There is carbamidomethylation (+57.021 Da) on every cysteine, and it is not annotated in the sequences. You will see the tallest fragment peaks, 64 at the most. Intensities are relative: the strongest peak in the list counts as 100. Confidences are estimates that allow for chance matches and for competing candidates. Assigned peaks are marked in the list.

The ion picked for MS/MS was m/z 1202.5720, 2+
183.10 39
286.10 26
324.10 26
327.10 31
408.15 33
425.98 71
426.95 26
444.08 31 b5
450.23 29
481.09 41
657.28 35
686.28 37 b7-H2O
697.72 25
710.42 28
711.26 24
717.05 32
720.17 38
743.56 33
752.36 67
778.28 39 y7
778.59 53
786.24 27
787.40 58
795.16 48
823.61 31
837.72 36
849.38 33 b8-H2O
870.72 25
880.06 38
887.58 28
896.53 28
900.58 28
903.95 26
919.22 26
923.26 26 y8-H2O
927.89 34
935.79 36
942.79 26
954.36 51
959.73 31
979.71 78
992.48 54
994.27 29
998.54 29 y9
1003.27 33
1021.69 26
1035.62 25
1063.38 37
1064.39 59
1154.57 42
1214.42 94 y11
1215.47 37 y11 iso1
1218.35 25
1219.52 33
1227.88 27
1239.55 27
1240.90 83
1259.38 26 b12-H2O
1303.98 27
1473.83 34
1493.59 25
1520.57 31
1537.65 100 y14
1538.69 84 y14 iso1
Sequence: ELGSGMEYPILSEGYSLTSNTR (tentative)
Measured neutral mass: 2403.129 Da

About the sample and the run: Sampled organism(s): Trichodesmium erythraeum IMS101. Experimental condition: strain: IMS101. Digestion was done with trypsin. Analysis was carried out on Orbitrap Fusion. Low-resolution MS/MS; allow 0.5 m/z on fragment masses.